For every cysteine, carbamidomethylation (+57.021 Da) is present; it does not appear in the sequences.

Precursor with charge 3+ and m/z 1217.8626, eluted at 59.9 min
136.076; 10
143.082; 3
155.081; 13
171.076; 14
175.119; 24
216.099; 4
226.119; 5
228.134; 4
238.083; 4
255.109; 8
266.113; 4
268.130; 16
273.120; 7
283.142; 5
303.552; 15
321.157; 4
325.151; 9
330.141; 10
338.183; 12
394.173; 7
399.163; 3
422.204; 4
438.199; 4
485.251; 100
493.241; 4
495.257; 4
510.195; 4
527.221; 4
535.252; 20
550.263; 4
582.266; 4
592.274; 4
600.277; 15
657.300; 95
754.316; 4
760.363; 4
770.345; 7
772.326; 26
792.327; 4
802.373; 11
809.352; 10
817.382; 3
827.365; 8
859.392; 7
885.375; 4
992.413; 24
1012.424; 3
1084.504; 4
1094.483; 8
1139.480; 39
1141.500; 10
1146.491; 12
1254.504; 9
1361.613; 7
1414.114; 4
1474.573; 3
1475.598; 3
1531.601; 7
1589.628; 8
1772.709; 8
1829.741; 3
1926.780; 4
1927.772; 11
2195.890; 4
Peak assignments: y1 (175.119) | y2 (338.183) | y3 (485.251) | y4 (600.277) | y5 (657.300) | y6 (772.326) | y8 (992.413) | y9 (1139.480) | y10 (1254.504) | y13 (1531.601) | y16 (1772.709) | y17 (1829.741) | y18 (1926.780) | y19^2+ (1012.424) | b3 (273.120) | b4 (330.141) | b9 (770.345) | b10 (827.365) | b13 (1094.483) | b16 (1361.613) | y2-NH3 (321.157) | y4-H2O (582.266) | y6-H2O (754.316) | b3-H2O (255.109) | b5-H2O (399.163) | b6-H2O (527.221) | b10-H2O (809.352) | int P[+15.9949]G-CO (143.082) | int GP (155.081) | int P[+15.9949]G (171.076) | int SQ (216.099) | int GPA (226.119) | int GPP[+15.9949] (268.130) | int QGP (283.142) | int GPP[+15.9949]G (325.151) | int P[+15.9949]GPPG (422.204) | int P[+15.9949]GPP[+15.9949]G (438.199) | int PAGPP[+15.9949]G (493.241) | int PP[+15.9949]GPP[+15.9949]G (535.252) | immonium Y (136.076)
Hits:
1. GSQGSQGPAGPP[+15.9949]GPP[+15.9949]GPP[+15.9949]GPPGPSGGGYDFGYDGDFYR (55%)

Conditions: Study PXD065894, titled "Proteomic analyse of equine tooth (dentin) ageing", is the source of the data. Sample organism: Equus caballus. Dentin powder decalcified with EDTA, then guanidine hydrochloride extraction, dialysis, trypsin digestion, C18 ZipTip desalting; nano-LC C18 90 min gradient, Q Exactive HF DDA top16 HCD, label-free quantification. Recorded for this sample: material: dentin. Digestion protease: trypsin. The data come from Q Exactive HF.